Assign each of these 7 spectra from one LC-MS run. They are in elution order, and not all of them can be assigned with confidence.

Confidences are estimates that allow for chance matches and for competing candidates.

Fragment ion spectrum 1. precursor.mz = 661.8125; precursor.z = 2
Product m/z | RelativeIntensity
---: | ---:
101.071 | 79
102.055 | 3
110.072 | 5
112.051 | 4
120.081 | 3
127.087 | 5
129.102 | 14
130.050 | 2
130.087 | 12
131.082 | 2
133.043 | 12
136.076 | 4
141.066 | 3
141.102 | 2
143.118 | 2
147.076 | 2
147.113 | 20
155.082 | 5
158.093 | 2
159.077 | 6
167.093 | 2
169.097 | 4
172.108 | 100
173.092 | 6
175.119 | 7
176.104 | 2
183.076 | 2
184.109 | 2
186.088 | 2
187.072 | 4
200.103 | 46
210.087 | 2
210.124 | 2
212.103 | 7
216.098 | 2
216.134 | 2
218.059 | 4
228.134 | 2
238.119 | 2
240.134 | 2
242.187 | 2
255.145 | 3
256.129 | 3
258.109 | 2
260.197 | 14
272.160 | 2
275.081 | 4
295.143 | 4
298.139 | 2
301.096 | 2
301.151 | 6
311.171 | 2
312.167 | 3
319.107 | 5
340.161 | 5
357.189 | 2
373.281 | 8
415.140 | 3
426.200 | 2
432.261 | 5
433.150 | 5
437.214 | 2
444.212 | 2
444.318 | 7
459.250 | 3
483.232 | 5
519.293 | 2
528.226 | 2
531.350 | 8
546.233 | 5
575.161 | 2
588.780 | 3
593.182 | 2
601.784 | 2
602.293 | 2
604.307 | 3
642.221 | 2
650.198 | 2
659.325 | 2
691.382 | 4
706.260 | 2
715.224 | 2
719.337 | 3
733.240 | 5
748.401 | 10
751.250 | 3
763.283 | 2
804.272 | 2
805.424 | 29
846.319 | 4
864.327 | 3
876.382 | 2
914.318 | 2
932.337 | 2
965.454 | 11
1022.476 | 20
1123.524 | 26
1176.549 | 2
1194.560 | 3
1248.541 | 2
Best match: [Carbamidomethyl]-AATGC[Carbamidomethyl]GGC[Carbamidomethyl]SALLK [highly likely, 85%]
Identified fragments: a2 = 172.108; a1 = 101.071; b2 = 200.103; y8 = 805.424; y11 = 1123.524; y1 = 147.113; y10 = 1022.476; y2 = 260.197; y1-H2O = 129.102; y1-NH3 = 130.087; imm C(cam) = 133.043; y9 = 965.454; y7 = 748.401; y5 = 531.350; y3 = 373.281; y4 = 444.318; b3 = 301.151; int AT = 173.092; int TG = 159.077; b4-H2O = 340.161; y9^2 = 483.232; int TGC[Carbamidomethyl] = 319.107; int AT-H2O = 155.082; y6 = 691.382; int GC[Carbamidomethyl]G = 275.081; int GC[Carbamidomethyl] = 218.059; int TG-H2O = 141.066; y12 = 1194.560; y12-H2O^2 = 588.780; int SAL = 272.160; int TGC[Carbamidomethyl]-H2O = 301.096; y2-H2O = 242.187; int TG-CO = 131.082; b10-H2O = 932.337; y12-H2O = 1176.549

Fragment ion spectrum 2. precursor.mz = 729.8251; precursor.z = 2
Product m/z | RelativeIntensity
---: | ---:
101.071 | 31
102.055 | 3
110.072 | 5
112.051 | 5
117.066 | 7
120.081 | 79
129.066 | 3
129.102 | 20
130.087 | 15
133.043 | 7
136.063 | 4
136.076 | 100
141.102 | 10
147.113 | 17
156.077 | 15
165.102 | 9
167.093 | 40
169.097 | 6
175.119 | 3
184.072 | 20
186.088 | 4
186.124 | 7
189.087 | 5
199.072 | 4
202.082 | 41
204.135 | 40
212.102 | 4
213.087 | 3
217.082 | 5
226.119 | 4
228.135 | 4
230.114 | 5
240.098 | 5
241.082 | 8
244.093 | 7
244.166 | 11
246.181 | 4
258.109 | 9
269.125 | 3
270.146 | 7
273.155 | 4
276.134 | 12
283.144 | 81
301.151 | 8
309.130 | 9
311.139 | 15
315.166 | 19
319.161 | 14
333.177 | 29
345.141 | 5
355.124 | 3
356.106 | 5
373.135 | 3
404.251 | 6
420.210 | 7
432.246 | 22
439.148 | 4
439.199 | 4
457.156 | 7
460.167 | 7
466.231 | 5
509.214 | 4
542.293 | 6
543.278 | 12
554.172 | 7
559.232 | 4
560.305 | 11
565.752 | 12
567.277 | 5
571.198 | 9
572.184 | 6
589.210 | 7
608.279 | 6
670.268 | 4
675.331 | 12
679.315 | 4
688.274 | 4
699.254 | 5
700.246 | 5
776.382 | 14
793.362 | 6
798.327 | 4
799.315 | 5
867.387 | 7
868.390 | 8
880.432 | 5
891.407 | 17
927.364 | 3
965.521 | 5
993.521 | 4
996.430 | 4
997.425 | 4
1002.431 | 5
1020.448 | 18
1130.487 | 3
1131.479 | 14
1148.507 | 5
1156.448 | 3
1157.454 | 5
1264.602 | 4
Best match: YFQEDTDQVE[Carbamidomethyl]K [more likely than not, 75%]
Identified fragments: imm Y = 136.076; a2 = 283.144; imm F = 120.081; imm Q = 101.071; y2 = 333.177; y3 = 432.246; y1-H2O = 129.102; y2-H2O = 315.166; y8 = 1020.448; y7 = 891.407; y1 = 147.113; y1-NH3 = 130.087; b2 = 311.139; y6 = 776.382; y9-NH3 = 1131.479; y5 = 675.331; y4-NH3 = 543.278; y9-H2O^2 = 565.752; int FQ = 276.134; y4 = 560.305; int QE = 258.109; int DTDQ = 460.167; int DQ = 244.093; y4-H2O = 542.293; int TDQ = 345.141; int QE-CO = 230.114; int DT-CO = 189.087; int QE-H2O = 240.098; int DT = 217.082; y9 = 1148.507; y8-H2O = 1002.431; int DT-H2O = 199.072; b3 = 439.199; int QV = 228.135; int QED = 373.135; y9-H2O = 1130.487; int QED-H2O = 355.124; imm E = 102.055

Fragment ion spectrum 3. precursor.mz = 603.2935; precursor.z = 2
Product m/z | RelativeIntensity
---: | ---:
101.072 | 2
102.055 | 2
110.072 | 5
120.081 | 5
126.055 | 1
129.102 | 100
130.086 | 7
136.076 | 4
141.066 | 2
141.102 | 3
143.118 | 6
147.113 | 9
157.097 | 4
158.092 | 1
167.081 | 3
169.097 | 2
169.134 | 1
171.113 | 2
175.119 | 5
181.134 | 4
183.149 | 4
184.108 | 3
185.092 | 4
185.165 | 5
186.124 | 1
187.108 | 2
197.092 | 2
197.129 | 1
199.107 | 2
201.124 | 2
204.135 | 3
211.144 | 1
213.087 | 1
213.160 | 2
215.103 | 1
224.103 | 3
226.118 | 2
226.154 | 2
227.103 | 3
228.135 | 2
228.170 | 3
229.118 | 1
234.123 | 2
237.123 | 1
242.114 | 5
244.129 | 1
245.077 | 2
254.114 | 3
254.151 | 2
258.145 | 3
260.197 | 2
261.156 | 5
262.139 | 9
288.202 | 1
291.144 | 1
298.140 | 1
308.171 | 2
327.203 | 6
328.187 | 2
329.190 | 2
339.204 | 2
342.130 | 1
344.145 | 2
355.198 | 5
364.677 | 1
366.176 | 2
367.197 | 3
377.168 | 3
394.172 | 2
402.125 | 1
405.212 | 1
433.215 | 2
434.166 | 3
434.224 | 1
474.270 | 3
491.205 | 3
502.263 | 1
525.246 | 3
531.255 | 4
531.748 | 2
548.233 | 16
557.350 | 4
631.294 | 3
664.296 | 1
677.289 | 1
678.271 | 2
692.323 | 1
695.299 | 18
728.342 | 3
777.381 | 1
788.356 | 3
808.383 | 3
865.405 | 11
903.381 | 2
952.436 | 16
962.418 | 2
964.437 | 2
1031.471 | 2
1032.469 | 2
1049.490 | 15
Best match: [Carbamidomethyl]-VPSGLFGNDDK [highly likely, 90%]
Identified fragments: a1 = 129.102; y6 = 695.299; y9 = 952.436; y5 = 548.233; y10 = 1049.490; y8 = 865.405; y1 = 147.113; y2 = 262.139; y1-NH3 = 130.086; int GL-CO = 143.118; imm F = 120.081; int PSG = 242.114; int PSGL = 355.198; b1 = 157.097; int PS = 185.092; int PS-H2O = 167.081; y10^2 = 525.246; int SGL = 258.145; int PSG-H2O = 224.103; y7 = 808.383; y3 = 377.168; y4 = 491.205; int FGND = 434.166; a2 = 226.154; y10-NH3 = 1032.469; b2 = 254.151; y10-H2O = 1031.471; y6-NH3 = 678.271; int GL = 171.113; int PSGLF = 502.263; int GNDD = 402.125; int SGLF = 405.212; y2-H2O = 244.129; y6-H2O = 677.289

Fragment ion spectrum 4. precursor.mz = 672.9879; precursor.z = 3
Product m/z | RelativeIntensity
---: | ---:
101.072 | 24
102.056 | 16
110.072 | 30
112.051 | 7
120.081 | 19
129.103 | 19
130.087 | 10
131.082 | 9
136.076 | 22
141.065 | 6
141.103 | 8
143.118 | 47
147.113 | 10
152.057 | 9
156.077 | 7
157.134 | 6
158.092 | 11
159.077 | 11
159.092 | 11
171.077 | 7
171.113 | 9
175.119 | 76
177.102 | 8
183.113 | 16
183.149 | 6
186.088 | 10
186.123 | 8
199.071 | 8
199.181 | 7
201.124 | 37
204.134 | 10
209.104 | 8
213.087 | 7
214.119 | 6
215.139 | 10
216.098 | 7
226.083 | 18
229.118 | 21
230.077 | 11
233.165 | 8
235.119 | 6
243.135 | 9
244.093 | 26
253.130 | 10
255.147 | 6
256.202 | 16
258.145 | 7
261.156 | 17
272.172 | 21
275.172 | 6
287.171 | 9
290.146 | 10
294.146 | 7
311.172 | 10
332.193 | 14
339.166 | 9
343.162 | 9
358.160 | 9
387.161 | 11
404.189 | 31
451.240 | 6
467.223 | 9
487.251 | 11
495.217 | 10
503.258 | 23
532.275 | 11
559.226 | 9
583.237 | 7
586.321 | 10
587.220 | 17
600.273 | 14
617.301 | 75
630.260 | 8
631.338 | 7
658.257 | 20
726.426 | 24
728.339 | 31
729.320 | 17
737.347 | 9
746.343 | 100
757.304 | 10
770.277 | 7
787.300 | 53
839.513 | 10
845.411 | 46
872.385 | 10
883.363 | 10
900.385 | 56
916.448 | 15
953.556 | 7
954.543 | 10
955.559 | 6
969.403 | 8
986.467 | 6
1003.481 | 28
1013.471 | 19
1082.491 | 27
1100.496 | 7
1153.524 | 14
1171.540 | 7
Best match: DNGYHAELLSAVENVNDR as its M+1 isotope [almost certain, 99%]
Identified fragments: y6 = 746.343; y1 = 175.119; y5 = 617.301; b8 = 900.385; b7 = 787.300; int AV-CO = 143.118; y7 = 845.411; int LS = 201.124; y3 = 404.189; y6-H2O = 728.339; imm H = 110.072; y9 = 1003.481; b10-H2O = 1082.491; int EN = 244.093; y4 = 503.258; imm Y = 136.076; int VE = 229.118; b6 = 658.257; b9 = 1013.471; int EN-H2O = 226.083; y6-NH3 = 729.320; b5 = 587.220; int LS-H2O = 183.113; imm E = 102.056; y8 = 916.448; b11-H2O = 1153.524; y5-NH3 = 600.273; y3-NH3 = 387.161; y1-NH3 = 158.092; int SA = 159.077; b2 = 230.077; y2 = 290.146; a8 = 872.385; b8-NH3 = 883.363; int EL-CO = 215.139; a5 = 559.226; int SA-CO = 131.082; int VEN = 343.162; int EL = 243.135; int AV = 171.113; int NV-CO = 186.123; a6 = 630.260; int HA = 209.104; int EN-CO = 216.098; b11 = 1171.540; b7-NH3 = 770.277; int SAV = 258.145; b10 = 1100.496; int NV = 214.119; int SA-H2O = 141.065

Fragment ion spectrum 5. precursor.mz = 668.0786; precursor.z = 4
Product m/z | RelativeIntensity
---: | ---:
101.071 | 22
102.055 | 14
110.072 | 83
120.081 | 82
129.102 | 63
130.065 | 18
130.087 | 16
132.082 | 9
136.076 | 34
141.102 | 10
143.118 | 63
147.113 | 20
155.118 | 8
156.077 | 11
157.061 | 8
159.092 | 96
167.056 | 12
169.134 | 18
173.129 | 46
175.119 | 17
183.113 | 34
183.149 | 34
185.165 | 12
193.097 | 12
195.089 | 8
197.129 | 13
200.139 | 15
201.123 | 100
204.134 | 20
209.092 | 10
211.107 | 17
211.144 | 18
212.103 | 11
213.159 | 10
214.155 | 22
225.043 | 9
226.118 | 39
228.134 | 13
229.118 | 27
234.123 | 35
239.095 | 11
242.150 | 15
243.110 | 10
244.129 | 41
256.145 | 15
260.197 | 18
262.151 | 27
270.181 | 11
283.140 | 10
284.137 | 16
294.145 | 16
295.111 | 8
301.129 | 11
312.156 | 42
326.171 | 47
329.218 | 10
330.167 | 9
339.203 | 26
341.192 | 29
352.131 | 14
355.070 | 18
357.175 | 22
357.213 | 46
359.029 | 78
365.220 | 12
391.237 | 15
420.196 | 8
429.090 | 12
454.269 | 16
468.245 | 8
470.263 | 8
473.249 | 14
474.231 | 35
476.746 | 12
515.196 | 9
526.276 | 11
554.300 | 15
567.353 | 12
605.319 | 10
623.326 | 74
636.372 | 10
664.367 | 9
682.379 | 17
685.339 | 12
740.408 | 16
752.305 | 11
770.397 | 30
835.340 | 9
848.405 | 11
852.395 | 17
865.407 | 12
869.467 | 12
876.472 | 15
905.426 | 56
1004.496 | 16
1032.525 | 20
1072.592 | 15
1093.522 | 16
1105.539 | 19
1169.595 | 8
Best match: DKIPLDPWNQEYHYVFPGQHGK as its M+1 isotope [almost certain, 99%]
Identified fragments: imm W = 159.092; imm H = 110.072; imm F = 120.081; y6 = 623.326; y1-H2O = 129.102; int PLD = 326.171; b3 = 357.213; b2 = 244.129; b2-H2O = 226.118; imm Y = 136.076; y7 = 770.397; y3 = 341.192; b3-H2O = 339.203; imm Q = 101.071; y2 = 204.134; y9 = 1032.525; y1 = 147.113; b6 = 682.379; y14^2 = 852.395; b4 = 454.269; y1-NH3 = 130.087; imm E = 102.055; y8 = 869.467; b5 = 567.353; y5 = 526.276; int PGQ = 283.140; a3 = 329.218; b6-H2O = 664.367; int PGQH = 420.196; y10 = 1169.595

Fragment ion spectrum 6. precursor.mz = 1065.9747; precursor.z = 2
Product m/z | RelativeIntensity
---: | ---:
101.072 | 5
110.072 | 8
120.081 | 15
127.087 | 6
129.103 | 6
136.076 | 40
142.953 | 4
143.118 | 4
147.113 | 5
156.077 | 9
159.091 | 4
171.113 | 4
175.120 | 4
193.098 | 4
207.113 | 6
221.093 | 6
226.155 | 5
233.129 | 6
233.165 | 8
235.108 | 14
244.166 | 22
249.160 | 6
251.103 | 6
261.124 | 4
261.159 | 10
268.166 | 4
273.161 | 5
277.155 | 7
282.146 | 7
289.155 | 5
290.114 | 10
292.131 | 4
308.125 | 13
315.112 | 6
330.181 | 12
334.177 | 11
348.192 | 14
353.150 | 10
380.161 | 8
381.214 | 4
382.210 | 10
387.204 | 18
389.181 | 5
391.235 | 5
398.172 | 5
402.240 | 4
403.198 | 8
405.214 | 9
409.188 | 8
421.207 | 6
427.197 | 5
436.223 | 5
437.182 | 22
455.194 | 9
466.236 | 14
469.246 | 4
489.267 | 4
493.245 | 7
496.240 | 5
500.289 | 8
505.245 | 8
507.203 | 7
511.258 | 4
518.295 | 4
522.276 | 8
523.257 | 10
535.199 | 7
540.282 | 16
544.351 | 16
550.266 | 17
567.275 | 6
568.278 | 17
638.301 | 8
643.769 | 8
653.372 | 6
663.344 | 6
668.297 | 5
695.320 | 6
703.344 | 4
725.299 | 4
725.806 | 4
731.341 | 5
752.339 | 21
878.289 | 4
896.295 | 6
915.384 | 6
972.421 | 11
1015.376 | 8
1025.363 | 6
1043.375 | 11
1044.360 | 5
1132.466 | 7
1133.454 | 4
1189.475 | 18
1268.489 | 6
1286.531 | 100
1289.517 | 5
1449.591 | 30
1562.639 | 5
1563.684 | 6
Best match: IGYSFIYPGC[Carbamidomethyl]GYGGSC[Carbamidomethyl]FPK as its M+1 isotope [almost certain, 99%]
Identified fragments: y12 = 1286.531; imm Y = 136.076; y13 = 1449.591; y2 = 244.166; y7 = 752.339; y11 = 1189.475; b5-H2O = 550.266; b5 = 568.278; a5 = 540.282; imm F = 120.081; int SFI = 348.192; int SF = 235.108; int GYS = 308.125; int SFI-H2O = 330.181; b3 = 334.177; y9 = 972.421; int FI = 261.159; int GYS-H2O = 290.114; int GYSF = 455.194; int FI-CO = 233.165; y12^2 = 643.769; b4-H2O = 403.198; y5 = 638.301; int YSF-H2O = 380.161; y10 = 1132.466; int IY = 277.155; int PGC[Carbamidomethyl]GY = 535.199; y6 = 695.320; int IY-CO = 249.160; int SF-CO = 207.113; int YP-CO = 233.129; int GY = 221.093; y1-H2O = 129.103; b4 = 421.207; b6-H2O = 663.344; int YS = 251.103; int PGC[Carbamidomethyl] = 315.112; int YSF = 398.172; y1 = 147.113; y2-H2O = 226.155; y3 = 391.235; int GY-CO = 193.098; int YSFI = 511.258; b2 = 171.113; int YP = 261.124; a2 = 143.118; y13^2 iso1 = 725.806; y13^2 = 725.299

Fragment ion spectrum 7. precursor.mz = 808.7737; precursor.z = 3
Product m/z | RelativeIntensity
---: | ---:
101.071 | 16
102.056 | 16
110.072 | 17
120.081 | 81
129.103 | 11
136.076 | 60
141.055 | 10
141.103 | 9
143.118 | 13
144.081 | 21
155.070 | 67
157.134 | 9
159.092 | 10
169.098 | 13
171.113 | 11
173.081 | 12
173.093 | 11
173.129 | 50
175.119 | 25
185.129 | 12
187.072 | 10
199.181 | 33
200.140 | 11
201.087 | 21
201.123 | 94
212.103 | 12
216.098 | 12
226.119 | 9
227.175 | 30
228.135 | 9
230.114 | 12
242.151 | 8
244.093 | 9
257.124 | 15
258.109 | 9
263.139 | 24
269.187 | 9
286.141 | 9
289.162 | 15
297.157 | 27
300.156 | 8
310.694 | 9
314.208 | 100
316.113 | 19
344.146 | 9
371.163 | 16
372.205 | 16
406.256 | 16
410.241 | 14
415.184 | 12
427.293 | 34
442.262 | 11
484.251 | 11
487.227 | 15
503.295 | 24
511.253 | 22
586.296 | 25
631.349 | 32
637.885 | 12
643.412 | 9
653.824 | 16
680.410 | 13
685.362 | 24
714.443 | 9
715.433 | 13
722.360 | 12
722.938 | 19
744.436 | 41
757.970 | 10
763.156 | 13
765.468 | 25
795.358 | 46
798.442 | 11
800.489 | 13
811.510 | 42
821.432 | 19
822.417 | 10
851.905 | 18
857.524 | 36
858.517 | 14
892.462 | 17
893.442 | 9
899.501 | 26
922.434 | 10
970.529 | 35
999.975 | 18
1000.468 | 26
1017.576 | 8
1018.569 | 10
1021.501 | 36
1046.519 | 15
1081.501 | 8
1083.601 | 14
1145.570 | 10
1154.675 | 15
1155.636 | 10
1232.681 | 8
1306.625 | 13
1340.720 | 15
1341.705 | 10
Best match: VAGASHGAAVAEVADFLLLQTINR as its M+1 isotope [almost certain, 99%]
Identified fragments: imm F = 120.081; y6 = 744.436; y7 = 857.524; b12 = 1021.501; y5 = 631.349; y1 = 175.119; y4 = 503.295; b12^2 = 511.253; b10 = 821.432; imm H = 110.072; b11 = 892.462; b15^2 = 653.824; imm E = 102.056; imm Q = 101.071; y2 = 289.162; a2 = 143.118; b15 = 1306.625; b9 = 722.360; int EVAD = 415.184; int GAS = 216.098; b2 = 171.113; a3 = 200.140; b3 = 228.135; int VAD = 286.141; int AAV = 242.151; int VAE = 300.156; y10 = 1232.681

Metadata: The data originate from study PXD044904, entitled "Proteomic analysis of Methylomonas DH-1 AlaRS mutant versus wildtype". Source species: Methylomonas sp. Recorded for this sample: strain: DH-1; material: cells; medium: nitrate mineral salts medium with 20% methane. Digestion protease: trypsin. The spectra come from Q Exactive Plus, and fragmentation was by HCD.